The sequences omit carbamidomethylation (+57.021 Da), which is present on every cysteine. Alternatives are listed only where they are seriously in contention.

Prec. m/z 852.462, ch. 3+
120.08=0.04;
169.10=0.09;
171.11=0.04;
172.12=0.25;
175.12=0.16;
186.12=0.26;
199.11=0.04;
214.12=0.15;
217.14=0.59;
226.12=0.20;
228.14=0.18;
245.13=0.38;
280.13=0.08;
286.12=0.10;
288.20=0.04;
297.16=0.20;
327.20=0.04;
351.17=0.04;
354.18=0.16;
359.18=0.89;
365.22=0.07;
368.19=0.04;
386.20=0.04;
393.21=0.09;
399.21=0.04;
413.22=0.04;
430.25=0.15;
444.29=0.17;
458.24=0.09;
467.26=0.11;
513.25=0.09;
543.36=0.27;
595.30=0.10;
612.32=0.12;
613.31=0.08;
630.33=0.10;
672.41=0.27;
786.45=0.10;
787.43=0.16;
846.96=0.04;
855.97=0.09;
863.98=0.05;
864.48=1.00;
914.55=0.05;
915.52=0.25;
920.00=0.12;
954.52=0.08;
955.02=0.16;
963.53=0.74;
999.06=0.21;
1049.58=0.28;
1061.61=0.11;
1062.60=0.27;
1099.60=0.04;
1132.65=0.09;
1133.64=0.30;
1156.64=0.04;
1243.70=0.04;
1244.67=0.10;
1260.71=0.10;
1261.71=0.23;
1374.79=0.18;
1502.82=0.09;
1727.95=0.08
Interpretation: MLNVTAPTPQQLQAFKN(+0.98)EVGVLR
Estimated confidence: 0.95
PTMs: deamidation on N17
Calculated monoisotopic mass: 2554.3577 Da
Share of listed intensity explained: 77%
Backbone bonds with an ion: 15 of 22
Source protein: Serine/threonine-protein kinase B-raf (BRAF, P15056)
Residues: 484-506
Organism: Homo sapiens
Order not shown by the fragments: M1-L2, P7-T8, P9-Q11, L12-Q13, F15-K16, G20-V21
Annotated peaks:
* 175.12 = y1
* 288.20 = y2
* 444.29 = y4
* 543.36 = y5
* 672.41 = y6
* 787.43 = y7
* 1062.60 = y9
* 1133.64 = y10
* 1374.79 = y12
* 1727.95 = y15
* 864.48 = y15²⁺
* 963.53 = y17²⁺
* 999.06 = y18²⁺
* 1049.58 = y19²⁺
* 245.13 = b2
* 359.18 = b3
* 458.24 = b4
* 630.33 = b6
* 1244.67 = y11-NH3
* 855.97 = y15-NH3²⁺
* 954.52 = y17-H2O²⁺
* 955.02 = y17-NH3²⁺
* 612.32 = b6-H2O
* 613.31 = b6-NH3
* 217.14 = a2
* 430.25 = a4
* 169.10 = int. AP
* 171.11 = int. PT-CO
* 186.12 = int. NV-CO
* 199.11 = int. PT
* 214.12 = int. NV
* 226.12 = int. PQ
* 228.14 = int. LN
* 327.20 = int. LNV
* 354.18 = int. PQQ
* 386.20 = int. NVTA
* 467.26 = int. PQQL
* 120.08 = immonium F

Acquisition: Sample from Homo sapiens. Peptides were produced with trypsin as the protease. Fragmentation used: HCD.